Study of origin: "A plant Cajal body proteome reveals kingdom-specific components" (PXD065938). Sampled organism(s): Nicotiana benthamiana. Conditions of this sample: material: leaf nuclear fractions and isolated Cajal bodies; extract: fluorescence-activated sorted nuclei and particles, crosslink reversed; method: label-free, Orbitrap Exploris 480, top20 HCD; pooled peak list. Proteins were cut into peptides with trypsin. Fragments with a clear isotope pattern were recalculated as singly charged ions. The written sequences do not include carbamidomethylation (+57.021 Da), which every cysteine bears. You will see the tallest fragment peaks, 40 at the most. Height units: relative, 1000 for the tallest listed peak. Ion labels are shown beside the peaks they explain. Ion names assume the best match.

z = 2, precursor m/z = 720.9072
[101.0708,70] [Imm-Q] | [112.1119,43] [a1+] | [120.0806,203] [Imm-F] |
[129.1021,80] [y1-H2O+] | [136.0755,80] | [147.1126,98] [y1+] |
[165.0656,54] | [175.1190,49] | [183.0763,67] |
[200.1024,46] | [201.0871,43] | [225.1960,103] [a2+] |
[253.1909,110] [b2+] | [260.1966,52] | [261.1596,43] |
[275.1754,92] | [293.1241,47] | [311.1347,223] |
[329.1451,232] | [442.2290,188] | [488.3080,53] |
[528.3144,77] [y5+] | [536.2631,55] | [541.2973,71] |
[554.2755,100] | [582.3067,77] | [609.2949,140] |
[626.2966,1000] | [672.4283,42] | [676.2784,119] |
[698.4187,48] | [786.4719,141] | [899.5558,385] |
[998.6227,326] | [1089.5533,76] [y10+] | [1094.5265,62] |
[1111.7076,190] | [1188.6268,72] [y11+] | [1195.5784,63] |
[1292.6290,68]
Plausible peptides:
1. [Delta:H(2)C(2)]-LLVAEFVDPQGVK (prob. 35%)
2. other (prob. 65%)